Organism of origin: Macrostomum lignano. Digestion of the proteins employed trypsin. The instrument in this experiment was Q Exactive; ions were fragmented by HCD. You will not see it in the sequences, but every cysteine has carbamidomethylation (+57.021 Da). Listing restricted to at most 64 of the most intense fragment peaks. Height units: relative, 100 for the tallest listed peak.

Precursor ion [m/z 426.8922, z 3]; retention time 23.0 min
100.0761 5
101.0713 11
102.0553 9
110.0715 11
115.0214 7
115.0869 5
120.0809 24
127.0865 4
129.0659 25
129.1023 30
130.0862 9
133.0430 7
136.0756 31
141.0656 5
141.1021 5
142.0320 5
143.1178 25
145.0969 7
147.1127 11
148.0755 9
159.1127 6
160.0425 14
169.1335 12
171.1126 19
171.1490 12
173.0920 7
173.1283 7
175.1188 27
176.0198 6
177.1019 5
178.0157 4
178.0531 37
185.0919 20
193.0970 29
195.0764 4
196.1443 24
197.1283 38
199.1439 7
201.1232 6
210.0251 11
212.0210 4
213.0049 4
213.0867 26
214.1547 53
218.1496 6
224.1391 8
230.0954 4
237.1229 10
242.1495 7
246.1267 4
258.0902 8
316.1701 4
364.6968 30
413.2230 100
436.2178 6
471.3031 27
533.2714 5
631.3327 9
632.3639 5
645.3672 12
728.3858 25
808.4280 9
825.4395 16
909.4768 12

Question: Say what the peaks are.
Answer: a1 (101.0713), immonium C(cam) (133.0430), y1 (175.1188), a2 (214.1547), b2-H2O (224.1391), b2 (242.1495), y5²⁺ (316.1701), y6²⁺ (364.6968), y7²⁺ (413.2230), b4-H2O (436.2178), y4 (471.3031), b5-H2O (533.2714), y5 (631.3327), y6 (728.3858), y7 (825.4395)

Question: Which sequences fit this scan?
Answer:
1) QIPDPPCPAKR (99%)

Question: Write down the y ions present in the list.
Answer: y1, y4, y5, y6 and y7.

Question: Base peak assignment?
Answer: It is y7²⁺ at m/z 413.2230: the last 7 residues (PPCPAKR), charge 2+.